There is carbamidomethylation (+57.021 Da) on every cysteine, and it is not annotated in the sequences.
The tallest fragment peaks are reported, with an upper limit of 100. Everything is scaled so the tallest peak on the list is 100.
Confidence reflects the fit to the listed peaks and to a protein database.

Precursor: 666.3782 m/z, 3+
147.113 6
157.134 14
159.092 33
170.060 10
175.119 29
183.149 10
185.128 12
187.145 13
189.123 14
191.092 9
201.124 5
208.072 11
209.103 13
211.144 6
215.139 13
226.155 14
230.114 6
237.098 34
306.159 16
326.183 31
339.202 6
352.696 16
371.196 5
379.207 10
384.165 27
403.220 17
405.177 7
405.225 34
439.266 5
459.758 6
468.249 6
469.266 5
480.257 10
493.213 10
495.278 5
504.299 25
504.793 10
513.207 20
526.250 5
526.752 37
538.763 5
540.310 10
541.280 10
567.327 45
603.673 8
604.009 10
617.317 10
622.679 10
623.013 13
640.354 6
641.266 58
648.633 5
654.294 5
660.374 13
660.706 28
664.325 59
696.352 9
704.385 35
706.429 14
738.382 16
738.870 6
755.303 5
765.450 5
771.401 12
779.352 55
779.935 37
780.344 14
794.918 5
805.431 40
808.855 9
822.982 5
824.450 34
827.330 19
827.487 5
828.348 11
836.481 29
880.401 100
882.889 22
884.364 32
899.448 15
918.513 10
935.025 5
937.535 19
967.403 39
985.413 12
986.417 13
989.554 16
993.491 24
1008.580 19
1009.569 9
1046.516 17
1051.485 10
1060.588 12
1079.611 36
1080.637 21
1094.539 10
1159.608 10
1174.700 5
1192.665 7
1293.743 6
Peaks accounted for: 189.12 y2 +GL, 326.18 y3 +H, 439.27 y4 +L, 567.33 y6 +GA, 704.39 y7 +H, 352.70 y7++, 805.43 y8 +T, 403.22 y8++, 918.51 y9 +I, 459.76 y9++, 989.55 y10 +A, 495.28 y10++, 1060.59 y11 +A, 935.03 y18++, 226.16 b2 +KP, 824.45 b7, 937.54 b8 +I, 469.27 b8++, 1008.58 b9 +A, 504.79 b9++, 1079.61 b10 +A, 540.31 b10++, 1293.74 b12 +IT, 779.94 b15++ +HGA, 836.48 b16++ +L, 339.20 b6-H2O++, 660.37 p-H2O+++, 660.71 p-NH3+++, 379.21 int(HGAL), 468.25 int(PLQE), 696.35 int(PLQEVE)
Top hit: KPLQEVEIAAITHGALHGL
Assignment confidence: 99%
PTMs: none
Chemical formula: C90H149N25O26
Calculated monoisotopic mass: 1996.1106 Da
Error: +1.1 ppm
Share of listed intensity explained: 32%
Taxon: Homo sapiens
Residues the ladder does not order: L3-E7, G14-A15, G18-L19

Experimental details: Derived from Homo sapiens. Experimental condition: material: peripheral blood mononuclear cell nuclear extract; treatment: none (nuclear proteome); extract: nuclear extract, FASP digest; method: label-free, SAX fractionation; fraction: SAX pH 5. Acquired with HCD fragmentation.